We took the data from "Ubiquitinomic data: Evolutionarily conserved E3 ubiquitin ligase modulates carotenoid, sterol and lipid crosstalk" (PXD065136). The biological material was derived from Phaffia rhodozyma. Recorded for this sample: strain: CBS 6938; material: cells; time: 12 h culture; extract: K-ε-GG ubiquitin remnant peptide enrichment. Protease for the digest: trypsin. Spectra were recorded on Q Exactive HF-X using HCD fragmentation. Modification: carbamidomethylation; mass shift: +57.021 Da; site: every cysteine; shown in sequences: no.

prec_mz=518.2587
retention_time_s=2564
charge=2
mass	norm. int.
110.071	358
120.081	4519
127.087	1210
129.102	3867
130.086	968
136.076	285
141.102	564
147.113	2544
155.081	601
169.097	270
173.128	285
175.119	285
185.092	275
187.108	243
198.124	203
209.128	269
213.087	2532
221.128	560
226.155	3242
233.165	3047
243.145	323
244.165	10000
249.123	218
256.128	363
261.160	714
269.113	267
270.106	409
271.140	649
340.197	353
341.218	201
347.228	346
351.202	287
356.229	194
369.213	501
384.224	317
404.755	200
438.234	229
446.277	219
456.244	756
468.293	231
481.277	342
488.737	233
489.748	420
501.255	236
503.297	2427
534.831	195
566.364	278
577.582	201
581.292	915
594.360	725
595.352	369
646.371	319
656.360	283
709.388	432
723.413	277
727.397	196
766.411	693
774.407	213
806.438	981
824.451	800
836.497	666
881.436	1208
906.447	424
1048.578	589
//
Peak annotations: 147.113 is y1, 347.228 is y3, 709.388 is y6, 766.411 is y7, 881.436 is y8, 489.748 is y9^2+, 155.081 is b2, 270.106 is b3, 129.102 is y1-H2O, 130.086 is y1-NH3, 127.087 is a2, 120.081 is Imm-F
Ranking:
#1 GPDGNTFSLK (99%)
Formula: C45H70N12O16 | Error: -0.4 ppm | Share of listed intensity explained: 31% | Bonds covered: 6 of 9 | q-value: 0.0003 | Source protein: Glutathione reductase (A0A0F7SQZ4) | Residues: 625-634 | Organism: Phaffia rhodozyma